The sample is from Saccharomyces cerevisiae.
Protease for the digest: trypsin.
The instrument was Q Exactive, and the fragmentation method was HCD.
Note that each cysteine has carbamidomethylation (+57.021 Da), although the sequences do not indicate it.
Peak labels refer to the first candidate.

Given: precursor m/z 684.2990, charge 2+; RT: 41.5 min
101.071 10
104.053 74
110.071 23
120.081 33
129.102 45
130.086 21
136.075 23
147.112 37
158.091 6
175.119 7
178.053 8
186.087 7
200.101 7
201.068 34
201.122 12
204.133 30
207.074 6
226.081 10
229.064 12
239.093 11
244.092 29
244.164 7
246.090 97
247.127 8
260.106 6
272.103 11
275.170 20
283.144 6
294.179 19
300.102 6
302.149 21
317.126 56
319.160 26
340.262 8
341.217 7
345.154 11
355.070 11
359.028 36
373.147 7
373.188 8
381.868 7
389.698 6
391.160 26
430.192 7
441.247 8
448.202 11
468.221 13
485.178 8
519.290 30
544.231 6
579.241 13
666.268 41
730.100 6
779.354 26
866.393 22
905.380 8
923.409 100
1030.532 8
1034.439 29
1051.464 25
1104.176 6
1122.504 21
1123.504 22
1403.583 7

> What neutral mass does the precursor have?
Using (m/z − 1.00728) × 2, the mass is 1366.583 Da.

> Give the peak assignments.
y1+ +K (147.112); y2+ +G (204.133); y3+ +D (319.160); y4+ +E (448.202); y5+ +M (579.241); y6+ +S (666.268); y7+ +L (779.354); y8+ +S (866.393); y9+ +G (923.409); y10+ +Q (1051.464); y11+ +A (1122.504); b2+ +MN (246.090); b3+ +A (317.126); y1-H2O+ (129.102); y1-NH3+ (130.086); y4-H2O+ (430.192); y10-NH3+ (1034.439); b2-NH3+ (229.064); b3-NH3+ (300.102); b5-NH3+ (485.178); internal-NA-CO (158.091); internal-NA (186.087); internal-AQ (200.101); internal-SL (201.122); imm Q (101.071); imm M (104.053); y11+ isotope (1123.504)

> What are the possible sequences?
#1 MNAQGSLSMEDGK (near certain)